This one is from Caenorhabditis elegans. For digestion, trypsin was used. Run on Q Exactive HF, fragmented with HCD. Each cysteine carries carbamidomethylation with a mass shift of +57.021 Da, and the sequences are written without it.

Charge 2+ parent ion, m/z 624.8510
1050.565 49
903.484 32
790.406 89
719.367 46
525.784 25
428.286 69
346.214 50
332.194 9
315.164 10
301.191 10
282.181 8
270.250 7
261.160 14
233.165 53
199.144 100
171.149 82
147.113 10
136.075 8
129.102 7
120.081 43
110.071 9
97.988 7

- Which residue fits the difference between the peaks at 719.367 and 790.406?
  The residue mass of alanine (A) is 71.037, which matches the gap of 71.039.

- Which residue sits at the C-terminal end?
  Lysine, i.e. K.

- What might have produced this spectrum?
  VVFIASGKDQGK, 0.99

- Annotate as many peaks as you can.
  F immonium: 120.08
y1-H2O: 129.10
y1: 147.11
a2: 171.15
b2: 199.14
int(FI-CO): 233.17
int(FI): 261.16
y3-NH3: 315.16
y3: 332.19
b3: 346.21
y10^2+: 525.78
y7: 719.37
y8: 790.41
y9: 903.48
y10: 1050.57